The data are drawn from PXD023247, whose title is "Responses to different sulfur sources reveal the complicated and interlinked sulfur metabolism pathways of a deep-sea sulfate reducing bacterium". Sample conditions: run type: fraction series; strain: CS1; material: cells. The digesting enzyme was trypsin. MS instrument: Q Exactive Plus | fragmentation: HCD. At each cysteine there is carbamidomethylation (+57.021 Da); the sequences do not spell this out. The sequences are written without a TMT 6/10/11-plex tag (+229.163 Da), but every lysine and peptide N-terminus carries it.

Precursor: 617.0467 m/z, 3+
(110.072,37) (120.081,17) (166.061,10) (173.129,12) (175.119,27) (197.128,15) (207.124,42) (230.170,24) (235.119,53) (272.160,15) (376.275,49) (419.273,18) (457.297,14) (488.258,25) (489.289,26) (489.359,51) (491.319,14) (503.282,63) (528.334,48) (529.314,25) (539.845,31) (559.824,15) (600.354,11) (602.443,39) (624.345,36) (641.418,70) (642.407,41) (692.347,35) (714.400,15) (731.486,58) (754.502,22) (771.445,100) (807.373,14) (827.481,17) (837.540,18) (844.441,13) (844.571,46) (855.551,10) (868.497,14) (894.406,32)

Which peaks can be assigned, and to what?
immonium H = 110.072; internal PH-CO = 207.124; whole tag = 230.170; internal PH = 235.119; y1 = 376.275; y2 = 489.359; y6^2 = 491.319; b7^2 = 503.282; b3 = 529.314; y7^2 = 539.845; b8^2 = 559.824; y3 = 602.443; b9^2 = 624.345; b4 = 642.407; y4 = 731.486; b5 = 771.445; y5 = 844.571; b6 = 868.497

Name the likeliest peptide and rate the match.
DLALEPHLEIIK [0.99]

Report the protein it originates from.
EAL domain-containing protein (DQK91_00735, A0A6P1ZMG8), residues 157 to 168.

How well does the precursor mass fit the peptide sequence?
The calculated value is m/z 617.0448, and the resulting error is +3.0 ppm.

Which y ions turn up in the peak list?
y1, y2, y3, y4, y5, y6 and y7.

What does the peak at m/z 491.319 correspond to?
m/z 491.319 = y6^2; the last 6 residues (HLEIIK), charge 2+.